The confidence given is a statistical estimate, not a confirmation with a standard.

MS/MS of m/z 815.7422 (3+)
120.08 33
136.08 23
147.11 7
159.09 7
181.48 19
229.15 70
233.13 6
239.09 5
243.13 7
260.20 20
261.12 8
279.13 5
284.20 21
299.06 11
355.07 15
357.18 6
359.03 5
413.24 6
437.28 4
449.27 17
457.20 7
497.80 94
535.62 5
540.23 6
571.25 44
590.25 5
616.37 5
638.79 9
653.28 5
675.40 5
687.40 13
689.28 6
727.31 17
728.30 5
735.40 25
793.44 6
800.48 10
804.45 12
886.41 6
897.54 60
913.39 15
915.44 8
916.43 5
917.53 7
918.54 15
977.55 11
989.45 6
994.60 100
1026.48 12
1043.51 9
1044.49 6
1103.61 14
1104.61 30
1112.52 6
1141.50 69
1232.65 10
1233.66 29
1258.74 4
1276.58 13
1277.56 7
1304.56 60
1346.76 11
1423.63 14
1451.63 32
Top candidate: [Delta:H(2)C(2)]-FSEAEHWLDYFPPLAIQDLK
Reliability: 75%
Observed mass: 2444.205 Da
Peaks accounted for: 994.60 y9, 497.80 y9++, 1141.50 b9, 897.54 y8, 1304.56 b10, 571.25 b9++, 120.08 imm F, 1451.63 b11, 136.08 imm Y, 260.20 y2, 449.27 y8++, 727.31 b6, 913.39 b7, 1423.63 a11, 687.40 y6, 1026.48 b8, 800.48 y7, 915.44 b15++, 261.12 b2, 457.20 b7++, 147.11 y1, 159.09 imm W, 233.13 a2, 357.18 IQD internal, 590.25 b5, 616.37 y5

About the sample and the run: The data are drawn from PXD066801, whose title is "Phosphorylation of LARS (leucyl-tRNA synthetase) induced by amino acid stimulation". Species of origin: Homo sapiens. Peptides were produced with trypsin as the protease. Spectra were acquired on Orbitrap Eclipse.